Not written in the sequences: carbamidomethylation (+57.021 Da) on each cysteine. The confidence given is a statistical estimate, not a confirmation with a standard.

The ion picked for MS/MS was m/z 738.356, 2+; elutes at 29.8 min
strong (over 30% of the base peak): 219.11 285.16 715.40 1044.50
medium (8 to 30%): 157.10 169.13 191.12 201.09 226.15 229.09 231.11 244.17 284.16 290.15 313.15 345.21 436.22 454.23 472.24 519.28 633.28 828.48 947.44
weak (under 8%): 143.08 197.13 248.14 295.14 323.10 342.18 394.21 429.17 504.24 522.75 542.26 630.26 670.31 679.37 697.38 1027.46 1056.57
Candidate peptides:
- GVQFPGGTVEENNK (strong, 90%)
Elemental formula: C63H98N18O23; Matched intensity: 23%; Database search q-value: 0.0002; Residues the ladder does not order: G1-V2, G6-V9, E11-K14
Peak annotations: 285.16 is b3 | 1044.50 is y10 | 157.10 is b2 | 947.44 is y9 | 633.28 is y5 | 313.15 is PGGT internal | 504.24 is y4 | 1027.46 is y10-NH3 | 522.75 is y10^2

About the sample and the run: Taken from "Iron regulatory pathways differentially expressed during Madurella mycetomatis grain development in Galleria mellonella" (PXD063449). This sample is of Madurella mycetomatis origin. Experimental condition: strain: MM55; material: mycelia; treatment: iron limitation; time: 7 days; medium: iron-deplete yeast nitrogen base with glucose and glutamine, pH 6.5; extract: SDS lysate, FASP tryptic digest. The proteins had been digested by trypsin. The instrument was Q Exactive, and the fragmentation method was HCD.